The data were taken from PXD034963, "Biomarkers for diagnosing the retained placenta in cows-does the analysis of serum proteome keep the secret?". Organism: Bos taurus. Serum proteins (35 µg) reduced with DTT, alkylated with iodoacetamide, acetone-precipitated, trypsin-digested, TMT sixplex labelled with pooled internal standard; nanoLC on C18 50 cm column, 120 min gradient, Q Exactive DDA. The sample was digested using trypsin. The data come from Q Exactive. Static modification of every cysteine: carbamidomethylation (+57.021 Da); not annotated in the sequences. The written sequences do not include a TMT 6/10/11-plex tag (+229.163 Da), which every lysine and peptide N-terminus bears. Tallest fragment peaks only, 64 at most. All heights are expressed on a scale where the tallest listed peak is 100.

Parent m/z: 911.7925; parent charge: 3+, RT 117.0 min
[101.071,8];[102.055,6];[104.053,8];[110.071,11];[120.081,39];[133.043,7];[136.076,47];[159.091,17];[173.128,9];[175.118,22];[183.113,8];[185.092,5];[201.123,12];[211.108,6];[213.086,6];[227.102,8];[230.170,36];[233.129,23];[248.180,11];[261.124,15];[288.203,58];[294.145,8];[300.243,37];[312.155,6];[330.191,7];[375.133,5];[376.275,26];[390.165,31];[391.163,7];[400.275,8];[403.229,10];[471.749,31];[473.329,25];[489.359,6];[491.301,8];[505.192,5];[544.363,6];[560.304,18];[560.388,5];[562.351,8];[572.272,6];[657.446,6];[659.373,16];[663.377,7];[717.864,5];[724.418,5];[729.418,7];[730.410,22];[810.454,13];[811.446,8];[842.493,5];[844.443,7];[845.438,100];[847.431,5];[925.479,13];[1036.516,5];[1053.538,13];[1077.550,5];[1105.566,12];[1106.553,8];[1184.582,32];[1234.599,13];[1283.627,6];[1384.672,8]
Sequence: GICVADPYEVTVM(+15.99)QDFFIDLR
Certainty: fairly confident, 90%
Modifications: oxidation on M13
Elemental formula: C120[13C]4H190N27[15N]O37S2
Mass error: +6.0 ppm
Intensity explained: 64%
Protein: Complement C3 (C3, Q2UVX4)
Residues: 813-833
Taxon: Bos taurus
Observed mass: 2732.356 Da
Order taken from the database: G1-I2, P7-Y8, V10-M13, F17-I18
Peak annotations: immonium Q (101.071) | immonium E (102.055) | immonium M (104.053) | immonium F (120.081) | immonium C(cam) (133.043) | immonium Y (136.076) | int(VT-CO) (173.128) | y1+ (175.118) | int(VT-H2O) (183.113) | int(DP-CO) (185.092) | int(VT) (201.123) | int(DP) (213.086) | intact tag (230.170) | int(PY-CO) (233.129) | int(PY) (261.124) | y2+ (288.203) | int(PYE) (390.165) | int(QDF) (391.163) | b2+ (400.275) | y3+ (403.229) | int(DPYE) (505.192) | b3+ (560.304) | b4+ (659.373) | y5+ (663.377) | b5+ (730.410) | y6+ (810.454) | b6+ (845.438) | y7+ (925.479) | y8-NH3+ (1036.516) | y8+ (1053.538) | b8+ (1105.566) | b9+ (1234.599)